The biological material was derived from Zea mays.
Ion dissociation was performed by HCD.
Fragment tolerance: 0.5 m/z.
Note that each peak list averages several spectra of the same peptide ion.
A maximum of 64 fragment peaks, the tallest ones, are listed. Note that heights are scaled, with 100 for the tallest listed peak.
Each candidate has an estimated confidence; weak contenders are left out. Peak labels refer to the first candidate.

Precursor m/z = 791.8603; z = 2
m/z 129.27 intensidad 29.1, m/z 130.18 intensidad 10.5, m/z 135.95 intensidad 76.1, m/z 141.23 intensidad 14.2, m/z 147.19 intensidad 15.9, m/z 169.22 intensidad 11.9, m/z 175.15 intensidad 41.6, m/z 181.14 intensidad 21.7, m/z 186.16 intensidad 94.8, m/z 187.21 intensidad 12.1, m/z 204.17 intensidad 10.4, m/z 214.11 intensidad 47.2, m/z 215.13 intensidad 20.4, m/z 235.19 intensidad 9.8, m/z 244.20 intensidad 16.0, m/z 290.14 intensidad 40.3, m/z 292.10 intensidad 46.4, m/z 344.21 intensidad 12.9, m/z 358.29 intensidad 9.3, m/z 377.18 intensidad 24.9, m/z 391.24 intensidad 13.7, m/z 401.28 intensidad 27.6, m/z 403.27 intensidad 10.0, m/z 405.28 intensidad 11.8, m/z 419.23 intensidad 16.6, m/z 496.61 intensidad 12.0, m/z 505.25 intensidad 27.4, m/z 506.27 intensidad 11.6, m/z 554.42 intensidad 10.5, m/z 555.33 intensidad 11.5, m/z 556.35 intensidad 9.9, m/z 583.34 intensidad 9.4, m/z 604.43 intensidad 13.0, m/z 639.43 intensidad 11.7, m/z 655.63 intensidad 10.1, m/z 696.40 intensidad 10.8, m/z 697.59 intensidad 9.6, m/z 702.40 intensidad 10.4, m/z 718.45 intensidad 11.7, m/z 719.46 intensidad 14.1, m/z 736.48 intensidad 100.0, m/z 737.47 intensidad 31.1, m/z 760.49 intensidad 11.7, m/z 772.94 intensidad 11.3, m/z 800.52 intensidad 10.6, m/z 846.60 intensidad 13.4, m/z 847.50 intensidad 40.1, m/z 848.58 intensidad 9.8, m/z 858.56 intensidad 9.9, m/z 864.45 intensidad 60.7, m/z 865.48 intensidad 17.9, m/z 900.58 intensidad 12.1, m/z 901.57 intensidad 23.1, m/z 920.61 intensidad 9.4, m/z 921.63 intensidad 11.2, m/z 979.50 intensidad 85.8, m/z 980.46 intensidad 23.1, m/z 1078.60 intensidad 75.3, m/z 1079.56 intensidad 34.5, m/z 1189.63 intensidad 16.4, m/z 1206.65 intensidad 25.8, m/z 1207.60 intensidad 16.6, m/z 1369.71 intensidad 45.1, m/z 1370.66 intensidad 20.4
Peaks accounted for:
y1: 175.15
y2: 290.14
y3: 405.28
y5: 639.43
y6: 736.48
y7: 864.45
y8: 979.50
y9: 1078.60
y10: 1206.65
y11: 1369.71
b2: 214.11
b3: 377.18
b4: 505.25
b5: 604.43
b6: 719.46
b7: 847.50
b6-NH3: 702.40
a2: 186.16
Imm-Y: 135.95
b4 iso1: 506.27
y6 iso1: 737.47
b7 iso1: 848.58
y7 iso1: 865.48
y8 iso1: 980.46
y9 iso1: 1079.56
y10 iso1: 1207.60
y11 iso1: 1370.66
Proposed peptide: NVYQVDQPSFDDR, 0.99
PTMs: none; Chemical formula: C68H99N19O25; Calculated mass: 1581.7059 Da